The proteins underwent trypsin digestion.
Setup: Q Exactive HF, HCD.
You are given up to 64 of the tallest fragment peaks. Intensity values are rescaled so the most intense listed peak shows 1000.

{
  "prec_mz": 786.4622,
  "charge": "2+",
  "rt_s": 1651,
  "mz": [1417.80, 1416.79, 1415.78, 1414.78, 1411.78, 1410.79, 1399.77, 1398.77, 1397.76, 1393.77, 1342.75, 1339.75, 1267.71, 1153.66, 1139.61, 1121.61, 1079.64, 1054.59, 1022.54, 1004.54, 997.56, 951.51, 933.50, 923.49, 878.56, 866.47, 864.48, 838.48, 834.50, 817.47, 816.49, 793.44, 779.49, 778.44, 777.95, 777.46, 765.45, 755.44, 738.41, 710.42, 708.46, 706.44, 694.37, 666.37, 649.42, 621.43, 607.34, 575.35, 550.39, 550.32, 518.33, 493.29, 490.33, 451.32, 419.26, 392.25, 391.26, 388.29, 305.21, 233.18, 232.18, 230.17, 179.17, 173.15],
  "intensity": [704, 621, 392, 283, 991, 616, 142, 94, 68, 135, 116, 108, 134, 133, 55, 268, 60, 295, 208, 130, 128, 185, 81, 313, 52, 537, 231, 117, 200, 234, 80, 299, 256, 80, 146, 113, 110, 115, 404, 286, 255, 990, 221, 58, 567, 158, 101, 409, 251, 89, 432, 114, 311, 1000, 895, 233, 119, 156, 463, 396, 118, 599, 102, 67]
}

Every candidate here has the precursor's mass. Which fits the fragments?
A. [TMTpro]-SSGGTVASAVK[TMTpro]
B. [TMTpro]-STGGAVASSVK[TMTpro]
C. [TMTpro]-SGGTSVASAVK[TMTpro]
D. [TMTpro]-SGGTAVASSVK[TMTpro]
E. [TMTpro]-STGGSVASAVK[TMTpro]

[TMTpro]-STGGSVASAVK[TMTpro], labeled E.

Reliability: 0.90
Peak assignments: 451.32 (y1); 550.39 (y2); 621.43 (y3); 708.46 (y4); 779.49 (y5); 878.56 (y6); 1079.64 (y9); 392.25 (b1); 493.29 (b2); 550.32 (b3); 607.34 (b4); 694.37 (b5); 793.44 (b6); 864.48 (b7); 951.51 (b8); 1022.54 (b9); 1121.61 (b10); 933.50 (b8-18); 1004.54 (b9-18); 666.37 (a5); 765.45 (a6); 777.46 (precursor-18^2); 777.95 (precursor-17^2); 305.21 (tag ion)